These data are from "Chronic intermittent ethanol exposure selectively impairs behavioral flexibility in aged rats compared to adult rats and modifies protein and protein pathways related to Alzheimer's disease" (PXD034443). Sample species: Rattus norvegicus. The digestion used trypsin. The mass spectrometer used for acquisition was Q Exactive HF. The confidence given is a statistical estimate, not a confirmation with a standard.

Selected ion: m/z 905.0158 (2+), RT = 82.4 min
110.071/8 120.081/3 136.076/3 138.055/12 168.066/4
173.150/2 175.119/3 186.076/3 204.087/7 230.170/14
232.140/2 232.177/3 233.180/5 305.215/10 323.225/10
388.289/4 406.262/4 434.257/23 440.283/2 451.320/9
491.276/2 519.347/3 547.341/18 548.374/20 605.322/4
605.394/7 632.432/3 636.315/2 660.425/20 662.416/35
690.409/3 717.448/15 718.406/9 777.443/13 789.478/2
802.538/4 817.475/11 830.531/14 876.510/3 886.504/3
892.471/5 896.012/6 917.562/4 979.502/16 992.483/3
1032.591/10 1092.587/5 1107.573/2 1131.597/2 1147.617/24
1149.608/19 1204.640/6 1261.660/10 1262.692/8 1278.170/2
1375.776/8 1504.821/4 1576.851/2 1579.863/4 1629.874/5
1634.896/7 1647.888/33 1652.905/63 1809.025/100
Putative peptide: (tmtpro)-ELLGLSDDGGPK(tmtpro)
Conf.: secure
Other contenders: n/a
Formula: C67[13C]14H135N15[15N]4O26; Monoisotopic mass: 1808.0177 Da; Bond coverage: 11 of 11; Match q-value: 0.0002; Protein match: GTPase activating Rap/RanGAP domain-like 3 (Garnl3, A0A8I5ZUD1); Protein positions: 1014-1025; Protein's organism: Rattus norvegicus
Assignments:
* 451.32 = y1
* 548.37 = y2
* 605.39 = y3
* 662.42 = y4
* 777.44 = y5
* 892.47 = y6
* 979.50 = y7
* 1092.59 = y8
* 1149.61 = y9
* 1262.69 = y10
* 1375.78 = y11
* 434.26 = b1
* 547.34 = b2
* 660.43 = b3
* 717.45 = b4
* 830.53 = b5
* 917.56 = b6
* 1032.59 = b7
* 1147.62 = b8
* 1204.64 = b9
* 1261.66 = b10
* 1131.60 = y9-H2O
* 406.26 = a1
* 519.35 = a2
* 632.43 = a3
* 802.54 = a5
* 896.01 = prec-H2O++
* 1809.03 = prec
* 305.22 = intact tag